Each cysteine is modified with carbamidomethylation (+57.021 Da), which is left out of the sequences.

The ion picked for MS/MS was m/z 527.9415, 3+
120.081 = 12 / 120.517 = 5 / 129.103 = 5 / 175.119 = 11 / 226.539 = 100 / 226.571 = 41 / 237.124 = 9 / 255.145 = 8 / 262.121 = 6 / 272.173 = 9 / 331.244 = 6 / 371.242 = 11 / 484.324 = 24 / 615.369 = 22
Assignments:
  175.119 y1
  272.173 y2
  371.242 y3
  484.324 y4
  615.369 y5
  255.145 y2-17
  237.124 a2
  120.081 immonium F
Putative peptide: TYNFVAGDVMIVPR
Match probability: 90%
Molecular formula: C72H112N18O20S; Theoretical neutral mass: 1580.8021 Da; Error: +0.4 ppm; Share of listed intensity explained: 39%; Cleavages seen: 5 of 13; Observed mass: 1580.803 Da; Residues whose order the peaks leave open: T1-V9

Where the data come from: Species of origin: Fomitopsis pinicola. The protease here was trypsin. MS/MS acquired on Orbitrap Exploris 480.